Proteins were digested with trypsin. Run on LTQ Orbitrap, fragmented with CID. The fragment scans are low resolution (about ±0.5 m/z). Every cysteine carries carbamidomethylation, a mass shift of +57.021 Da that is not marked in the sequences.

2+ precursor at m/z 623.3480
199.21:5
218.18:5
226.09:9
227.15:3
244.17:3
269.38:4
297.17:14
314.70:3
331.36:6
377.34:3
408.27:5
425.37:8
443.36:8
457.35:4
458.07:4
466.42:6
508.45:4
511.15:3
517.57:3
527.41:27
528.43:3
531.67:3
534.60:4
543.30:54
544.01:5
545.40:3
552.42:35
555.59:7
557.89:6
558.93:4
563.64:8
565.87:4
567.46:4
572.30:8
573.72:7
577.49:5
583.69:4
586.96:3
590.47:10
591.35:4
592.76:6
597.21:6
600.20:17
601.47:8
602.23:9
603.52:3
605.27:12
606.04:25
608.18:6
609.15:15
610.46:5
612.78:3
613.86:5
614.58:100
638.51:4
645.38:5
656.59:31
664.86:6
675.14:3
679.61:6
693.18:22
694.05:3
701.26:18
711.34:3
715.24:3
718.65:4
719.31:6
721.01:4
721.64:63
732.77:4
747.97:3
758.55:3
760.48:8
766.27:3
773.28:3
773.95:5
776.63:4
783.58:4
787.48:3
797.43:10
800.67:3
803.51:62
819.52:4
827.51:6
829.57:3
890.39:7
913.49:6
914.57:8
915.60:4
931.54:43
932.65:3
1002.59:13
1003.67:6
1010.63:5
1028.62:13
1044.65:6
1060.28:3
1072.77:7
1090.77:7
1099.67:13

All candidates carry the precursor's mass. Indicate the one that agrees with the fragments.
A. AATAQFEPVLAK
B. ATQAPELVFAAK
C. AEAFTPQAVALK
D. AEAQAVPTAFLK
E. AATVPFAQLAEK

A. Matched b and y ions stand at 17 for A, 4 for B, 4 for C, 1 for D and 5 for E.

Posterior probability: 99%
What each peak is:
ion	m/z
y2	218.18
y3	331.36
y5	527.41
y6	656.59
y7	803.51
y8	931.54
y9	1002.59
y10++	552.42
b3	244.17
b5	443.36
b6	590.47
b7	719.31
b10	1028.62
b11	1099.67
y6-H2O	638.51
y8-NH3	914.57
b3-H2O	226.09
b4-H2O	297.17
b5-H2O	425.37
b6-H2O	572.30
b10-H2O	1010.63
precursor-H2O++	614.58
y5 iso1	528.43
b6 iso1	591.35
y8 iso1	932.65
y9 iso1	1003.67